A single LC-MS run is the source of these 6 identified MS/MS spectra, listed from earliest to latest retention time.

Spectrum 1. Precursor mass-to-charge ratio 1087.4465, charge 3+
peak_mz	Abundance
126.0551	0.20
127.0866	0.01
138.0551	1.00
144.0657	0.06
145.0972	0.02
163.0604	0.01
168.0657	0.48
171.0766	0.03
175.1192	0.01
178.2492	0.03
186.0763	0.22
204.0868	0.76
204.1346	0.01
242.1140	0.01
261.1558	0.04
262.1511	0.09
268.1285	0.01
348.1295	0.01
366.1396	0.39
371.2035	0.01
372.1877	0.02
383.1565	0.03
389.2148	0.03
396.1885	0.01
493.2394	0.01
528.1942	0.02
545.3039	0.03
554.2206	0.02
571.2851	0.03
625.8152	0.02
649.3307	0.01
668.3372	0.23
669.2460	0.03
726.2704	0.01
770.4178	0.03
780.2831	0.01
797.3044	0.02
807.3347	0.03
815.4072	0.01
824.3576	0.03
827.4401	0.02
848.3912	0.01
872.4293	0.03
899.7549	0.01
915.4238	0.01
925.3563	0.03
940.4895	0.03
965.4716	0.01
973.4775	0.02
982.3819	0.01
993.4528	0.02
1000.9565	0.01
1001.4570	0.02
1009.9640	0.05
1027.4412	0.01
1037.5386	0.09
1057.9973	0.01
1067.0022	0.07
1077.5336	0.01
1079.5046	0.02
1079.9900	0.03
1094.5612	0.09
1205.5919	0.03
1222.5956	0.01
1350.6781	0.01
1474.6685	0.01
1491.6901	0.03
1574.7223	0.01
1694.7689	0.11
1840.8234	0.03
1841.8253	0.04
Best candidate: FEN[+1768.6395]QTGFPPPDSR (high, 90%)
What each peak is:
175.1192: y1
262.1511: y2
571.2851: y5
668.3372: y6
815.4072: y7
872.4293: y8
973.4775: y9
824.3576: b7
807.3347: b7-NH3
138.0551: ox HexNAc fragment
144.0657: ox HexNAc fragment
168.0657: ox HexNAc-2H2O
186.0763: ox HexNAc-H2O
204.0868: ox HexNAc
366.1396: ox HexHexNAc
528.1942: ox Hex2HexNAc
1491.6901: Y0
1694.7689: Y1
1840.8234: Y1+Fuc
1841.8253: Y1+Fuc isotope

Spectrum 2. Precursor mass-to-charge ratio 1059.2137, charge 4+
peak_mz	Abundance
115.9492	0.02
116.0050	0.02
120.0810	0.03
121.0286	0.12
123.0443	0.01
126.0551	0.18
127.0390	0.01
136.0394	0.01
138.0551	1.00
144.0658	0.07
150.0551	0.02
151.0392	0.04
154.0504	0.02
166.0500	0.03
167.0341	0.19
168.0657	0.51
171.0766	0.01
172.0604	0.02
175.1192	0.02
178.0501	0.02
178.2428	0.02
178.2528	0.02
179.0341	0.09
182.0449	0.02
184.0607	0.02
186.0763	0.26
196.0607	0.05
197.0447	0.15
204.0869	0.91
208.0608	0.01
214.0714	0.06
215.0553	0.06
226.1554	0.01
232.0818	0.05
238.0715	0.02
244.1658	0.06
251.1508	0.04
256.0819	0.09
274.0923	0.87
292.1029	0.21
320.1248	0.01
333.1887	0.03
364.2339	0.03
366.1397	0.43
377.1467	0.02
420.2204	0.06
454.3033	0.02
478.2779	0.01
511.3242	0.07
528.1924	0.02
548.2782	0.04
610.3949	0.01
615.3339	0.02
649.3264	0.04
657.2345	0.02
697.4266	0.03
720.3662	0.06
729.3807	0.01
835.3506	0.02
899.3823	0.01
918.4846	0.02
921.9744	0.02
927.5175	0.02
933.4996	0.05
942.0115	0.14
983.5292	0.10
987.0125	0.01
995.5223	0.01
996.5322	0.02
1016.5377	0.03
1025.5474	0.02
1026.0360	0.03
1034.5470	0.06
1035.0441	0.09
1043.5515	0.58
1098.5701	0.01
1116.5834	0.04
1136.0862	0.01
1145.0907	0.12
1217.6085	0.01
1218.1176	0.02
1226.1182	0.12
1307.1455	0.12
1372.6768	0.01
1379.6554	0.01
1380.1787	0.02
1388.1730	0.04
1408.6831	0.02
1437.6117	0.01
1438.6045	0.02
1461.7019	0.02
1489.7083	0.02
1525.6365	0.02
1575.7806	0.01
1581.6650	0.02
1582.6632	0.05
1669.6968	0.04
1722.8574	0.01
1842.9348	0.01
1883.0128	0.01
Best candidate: LHINHNN[+2350.8304]LTESVGPLPK (high, 90%)
What each peak is:
244.1658: y2
454.3033: y4
511.3242: y5
610.3949: y6
697.4266: y7
927.5175: y9
251.1508: b2
364.2339: b3
478.2779: b4
615.3339: b5
729.3807: b6
226.1554: y2-H2O
138.0551: ox HexNAc fragment
144.0658: ox HexNAc fragment
168.0657: ox HexNAc-2H2O
186.0763: ox HexNAc-H2O
204.0869: ox HexNAc
274.0923: ox NeuAc-H2O
292.1029: ox NeuAc
366.1397: ox HexHexNAc
528.1924: ox Hex2HexNAc
657.2345: ox HexHexNAcNeuAc
942.0115: Y0^2+
1043.5515: Y1^2+
1116.5834: Y1+Fuc^2+
1145.0907: Y2^2+
1218.1176: Y2+Fuc^2+
1226.1182: Y3^2+
1307.1455: Y4^2+
1388.1730: Y5^2+
1883.0128: Y0

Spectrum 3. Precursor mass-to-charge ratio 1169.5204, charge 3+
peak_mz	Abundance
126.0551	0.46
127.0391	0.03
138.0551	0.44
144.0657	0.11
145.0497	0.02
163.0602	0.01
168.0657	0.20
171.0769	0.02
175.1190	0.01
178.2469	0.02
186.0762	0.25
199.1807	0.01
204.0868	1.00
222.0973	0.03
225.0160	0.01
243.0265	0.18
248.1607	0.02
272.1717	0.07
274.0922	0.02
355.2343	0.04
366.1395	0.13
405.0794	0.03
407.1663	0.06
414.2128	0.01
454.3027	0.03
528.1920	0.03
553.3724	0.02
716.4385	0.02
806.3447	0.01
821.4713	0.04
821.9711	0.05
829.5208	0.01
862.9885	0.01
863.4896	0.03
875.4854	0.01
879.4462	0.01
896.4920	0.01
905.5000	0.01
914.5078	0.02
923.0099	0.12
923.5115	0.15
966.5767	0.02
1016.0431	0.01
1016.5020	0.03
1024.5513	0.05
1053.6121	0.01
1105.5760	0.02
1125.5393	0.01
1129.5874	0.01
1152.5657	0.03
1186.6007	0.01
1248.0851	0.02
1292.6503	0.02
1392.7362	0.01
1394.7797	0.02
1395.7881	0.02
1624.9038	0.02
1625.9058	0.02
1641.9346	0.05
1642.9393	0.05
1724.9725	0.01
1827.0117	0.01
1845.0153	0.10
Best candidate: LLQVVYLHSNN[+1864.6342]ITK (high, 90%)
What each peak is:
248.1607: y2
355.2343: b3
454.3027: b4
553.3724: b5
716.4385: b6
829.5208: b7
966.5767: b8
1053.6121: b9
1394.7797: b12
199.1807: a2
138.0551: ox HexNAc fragment
144.0657: ox HexNAc fragment
168.0657: ox HexNAc-2H2O
186.0762: ox HexNAc-H2O
204.0868: ox HexNAc
366.1395: ox HexHexNAc
528.1920: ox Hex2HexNAc
821.4713: Y0^2+
923.0099: Y1^2+
1024.5513: Y2^2+
1105.5760: Y3^2+
1186.6007: Y4^2+
1641.9346: Y0
1845.0153: Y1
414.2128: int YLH
821.9711: Y0^2+ isotope
923.5115: Y1^2+ isotope
1395.7881: b12 isotope
1642.9393: Y0 isotope

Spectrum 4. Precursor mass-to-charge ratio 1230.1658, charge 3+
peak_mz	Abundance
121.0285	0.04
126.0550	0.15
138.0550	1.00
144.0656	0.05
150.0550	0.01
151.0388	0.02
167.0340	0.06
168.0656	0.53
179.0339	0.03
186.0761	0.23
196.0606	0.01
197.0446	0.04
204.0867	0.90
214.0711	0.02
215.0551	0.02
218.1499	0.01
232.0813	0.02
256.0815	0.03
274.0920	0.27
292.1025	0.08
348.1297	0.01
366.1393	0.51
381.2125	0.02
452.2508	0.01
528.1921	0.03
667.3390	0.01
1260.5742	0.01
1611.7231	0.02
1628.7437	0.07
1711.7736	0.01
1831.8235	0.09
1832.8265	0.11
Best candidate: VDLEDFENNTAYAK plus an N-glycan near 2060 Da; its composition is open (high, 90%)
What each peak is:
218.1499: y2
381.2125: y3
452.2508: y4
667.3390: y6
138.0550: ox HexNAc fragment
144.0656: ox HexNAc fragment
168.0656: ox HexNAc-2H2O
186.0761: ox HexNAc-H2O
204.0867: ox HexNAc
274.0920: ox NeuAc-H2O
292.1025: ox NeuAc
366.1393: ox HexHexNAc
528.1921: ox Hex2HexNAc
1628.7437: Y0
1831.8235: Y1
1832.8265: Y1 isotope

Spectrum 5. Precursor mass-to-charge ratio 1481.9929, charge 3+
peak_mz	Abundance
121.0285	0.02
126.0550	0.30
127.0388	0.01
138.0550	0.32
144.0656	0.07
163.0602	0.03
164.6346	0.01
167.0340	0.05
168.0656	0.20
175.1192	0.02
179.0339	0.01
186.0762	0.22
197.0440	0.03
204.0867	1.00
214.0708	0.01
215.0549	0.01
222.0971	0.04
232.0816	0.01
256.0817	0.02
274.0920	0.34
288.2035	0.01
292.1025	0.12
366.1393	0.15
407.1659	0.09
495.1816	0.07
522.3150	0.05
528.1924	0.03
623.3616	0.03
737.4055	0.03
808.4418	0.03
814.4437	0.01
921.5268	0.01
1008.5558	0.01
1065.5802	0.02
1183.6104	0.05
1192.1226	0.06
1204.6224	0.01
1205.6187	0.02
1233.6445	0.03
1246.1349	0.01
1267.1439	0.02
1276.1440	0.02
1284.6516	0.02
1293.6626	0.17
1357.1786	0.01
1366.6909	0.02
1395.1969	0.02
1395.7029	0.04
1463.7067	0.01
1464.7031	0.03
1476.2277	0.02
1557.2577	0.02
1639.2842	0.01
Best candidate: LGLSFNSISAVDN[+2059.7349]GSLANTPHLR with an M+1 precursor (high, 90%)
What each peak is:
175.1192: y1
288.2035: y2
522.3150: y4
623.3616: y5
737.4055: y6
808.4418: y7
921.5268: y8
1008.5558: y9
1065.5802: y10
1204.6224: b12
814.4437: b8-H2O
138.0550: ox HexNAc fragment
144.0656: ox HexNAc fragment
168.0656: ox HexNAc-2H2O
186.0762: ox HexNAc-H2O
204.0867: ox HexNAc
274.0920: ox NeuAc-H2O
292.1025: ox NeuAc
366.1393: ox HexHexNAc
528.1924: ox Hex2HexNAc
1192.1226: Y0^2+
1293.6626: Y1^2+
1366.6909: Y1+Fuc^2+
1395.1969: Y2^2+
1476.2277: Y3^2+
1557.2577: Y4^2+
1205.6187: b12 isotope
1395.7029: Y2^2+ isotope

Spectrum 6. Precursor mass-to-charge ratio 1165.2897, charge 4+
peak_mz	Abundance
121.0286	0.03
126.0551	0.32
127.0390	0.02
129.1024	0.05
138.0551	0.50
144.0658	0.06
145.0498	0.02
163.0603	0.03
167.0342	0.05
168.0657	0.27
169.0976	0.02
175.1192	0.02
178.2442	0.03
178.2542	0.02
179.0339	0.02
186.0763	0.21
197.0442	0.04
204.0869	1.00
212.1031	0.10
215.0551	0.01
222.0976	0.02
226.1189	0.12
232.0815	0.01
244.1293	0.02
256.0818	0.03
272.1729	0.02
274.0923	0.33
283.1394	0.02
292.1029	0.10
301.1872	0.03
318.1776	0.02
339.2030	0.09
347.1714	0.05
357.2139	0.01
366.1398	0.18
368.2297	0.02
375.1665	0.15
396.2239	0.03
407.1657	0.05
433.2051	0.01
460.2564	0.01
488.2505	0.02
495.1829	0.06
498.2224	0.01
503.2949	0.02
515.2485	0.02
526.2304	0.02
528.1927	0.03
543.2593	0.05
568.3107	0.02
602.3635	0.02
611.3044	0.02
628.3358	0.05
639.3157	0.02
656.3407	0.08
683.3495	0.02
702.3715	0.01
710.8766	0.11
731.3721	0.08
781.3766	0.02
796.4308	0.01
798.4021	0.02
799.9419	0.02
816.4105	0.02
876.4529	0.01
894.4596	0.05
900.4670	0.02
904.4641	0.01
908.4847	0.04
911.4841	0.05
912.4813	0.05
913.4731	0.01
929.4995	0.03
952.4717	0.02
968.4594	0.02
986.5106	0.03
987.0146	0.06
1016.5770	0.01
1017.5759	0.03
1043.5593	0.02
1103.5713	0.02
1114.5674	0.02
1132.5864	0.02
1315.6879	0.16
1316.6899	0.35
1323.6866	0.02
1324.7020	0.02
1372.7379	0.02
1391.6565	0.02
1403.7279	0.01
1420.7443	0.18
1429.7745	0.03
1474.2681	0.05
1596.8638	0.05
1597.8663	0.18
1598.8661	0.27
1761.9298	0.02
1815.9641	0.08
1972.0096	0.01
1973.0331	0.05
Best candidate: IADTN[+1913.6770]ITSIPQGLPPSLTELHLDGNK (high, 90%)
What each peak is:
318.1776: y3
433.2051: y4
683.3495: y6
796.4308: y7
1323.6866: y12
1420.7443: y13
710.8766: y13^2+
1815.9641: y17
908.4847: y17^2+
515.2485: b5
628.3358: b6
816.4105: b8
929.4995: b9
1324.7020: b13
129.1024: y1-H2O
244.1293: y2-NH3
498.2224: b5-NH3
611.3044: b6-NH3
798.4021: b8-H2O
911.4841: b9-H2O
138.0551: ox HexNAc fragment
144.0658: ox HexNAc fragment
168.0657: ox HexNAc-2H2O
186.0763: ox HexNAc-H2O
204.0869: ox HexNAc
274.0923: ox NeuAc-H2O
292.1029: ox NeuAc
366.1398: ox HexHexNAc
528.1927: ox Hex2HexNAc
1372.7379: Y0^2+
1474.2681: Y1^2+
226.1189: int PQ
283.1394: int PQG
339.2030: int IPQ
396.2239: int IPQG
912.4813: b9-H2O isotope

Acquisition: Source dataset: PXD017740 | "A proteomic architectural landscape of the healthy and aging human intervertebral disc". Material from Homo sapiens was analysed. Spatial proteomics of human lumbar intervertebral discs from a young and an aged cadaver, sampling 11 locations (outer and inner annulus fibrosus, nucleus pulposus and transition zone) across three disc levels to build a reference proteome and describe age-related changes. Sample conditions: material: intervertebral disc; extract: 4M guanidine hydrochloride extract, tryptic peptides; fraction: high pH reversed-phase fraction 2. The proteins were cleaved with trypsin. Instrument: Orbitrap Fusion Lumos; fragmentation: HCD.